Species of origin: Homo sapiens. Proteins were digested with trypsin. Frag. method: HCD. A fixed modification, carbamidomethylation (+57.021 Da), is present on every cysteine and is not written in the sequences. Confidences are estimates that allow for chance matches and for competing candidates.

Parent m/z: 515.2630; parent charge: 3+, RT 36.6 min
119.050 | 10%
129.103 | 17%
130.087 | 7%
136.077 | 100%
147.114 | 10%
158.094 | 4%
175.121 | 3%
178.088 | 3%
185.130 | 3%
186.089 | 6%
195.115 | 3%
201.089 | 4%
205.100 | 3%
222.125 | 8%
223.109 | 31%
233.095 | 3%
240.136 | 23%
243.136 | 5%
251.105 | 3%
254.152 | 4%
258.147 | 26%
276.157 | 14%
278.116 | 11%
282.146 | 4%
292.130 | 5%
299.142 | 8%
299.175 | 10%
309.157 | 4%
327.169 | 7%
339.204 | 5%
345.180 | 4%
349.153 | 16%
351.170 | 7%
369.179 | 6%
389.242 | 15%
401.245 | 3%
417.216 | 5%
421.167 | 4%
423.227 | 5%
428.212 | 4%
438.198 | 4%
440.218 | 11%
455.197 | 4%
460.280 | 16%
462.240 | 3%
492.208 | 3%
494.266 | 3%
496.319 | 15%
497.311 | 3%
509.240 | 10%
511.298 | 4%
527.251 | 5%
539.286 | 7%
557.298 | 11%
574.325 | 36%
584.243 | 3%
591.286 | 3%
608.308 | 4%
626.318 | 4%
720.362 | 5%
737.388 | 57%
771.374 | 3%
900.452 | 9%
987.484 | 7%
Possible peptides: {"EKEAVSYYNALEK": "99%"}
Chemical formula: C69H106N16O24
Intensity explained: 75%
Source protein: Protein Spindly (SPDL1, Q96EA4)
Location: 216-228
Organism: Homo sapiens
Peak labels: 147.114 y1+, 276.157 y2+, 389.242 y3+, 460.280 y4+, 574.325 y5+, 737.388 y6+, 900.452 y7+, 987.484 y8+, 258.147 b2+, 557.298 b5+, 129.103 y1-H2O+, 130.087 y1-NH3+, 720.362 y6-NH3+, 240.136 b2-H2O+, 369.179 b3-H2O+, 440.218 b4-H2O+, 539.286 b5-H2O+, 626.318 b6-H2O+, 158.094 int(NA-CO), 185.130 int(AL), 186.089 int(NA), 201.089 int(EA), 223.109 int(SY-CO), 233.095 int(SY-H2O), 243.136 int(LE), 251.105 int(SY), 278.116 int(YN), 299.175 int(NAL), 349.153 int(YNA), 462.240 int(YNAL), 136.077 imm(Y)